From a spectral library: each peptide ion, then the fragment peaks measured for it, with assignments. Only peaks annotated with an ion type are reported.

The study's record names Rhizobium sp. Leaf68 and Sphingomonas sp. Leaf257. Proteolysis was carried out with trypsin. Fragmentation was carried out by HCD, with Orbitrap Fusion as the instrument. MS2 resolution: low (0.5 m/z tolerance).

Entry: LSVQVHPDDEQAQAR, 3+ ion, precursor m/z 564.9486
```
173.1 Th / 31 a2
175.1 Th / 13 y1
201.1 Th / 32 b2
228.1 Th / 12 y2-H2O
445.2 Th / 17 y4
515.3 Th / 22 y9 2+
573.3 Th / 17 y5
583.9 Th / 42 y10 2+
633.4 Th / 14 y11 2+
697.3 Th / 23 y12 2+
747.0 Th / 61 y13 2+
781.5 Th / 11 y14-H2O 2+
790.5 Th / 88 y14 2+
1029.4 Th / 100 y9
1030.5 Th / 35 y9 isotope
```
Conf.: very high

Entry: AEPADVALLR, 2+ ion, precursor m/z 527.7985
```
173.1 Th / 23 a2
175.1 Th / 6 y1
201.0 Th / 14 b2
288.2 Th / 3 y2
401.3 Th / 5 y3
427.8 Th / 100 y8 2+
454.3 Th / 3 y4-H2O
472.4 Th / 20 y4
473.4 Th / 3 y4 isotope
571.4 Th / 16 y5
572.3 Th / 2 y5 isotope
686.5 Th / 47 y6
687.5 Th / 7 y6 isotope
757.5 Th / 32 y7
758.5 Th / 6 y7 isotope
854.6 Th / 35 y8
855.4 Th / 11 y8 isotope
```
Conf.: very high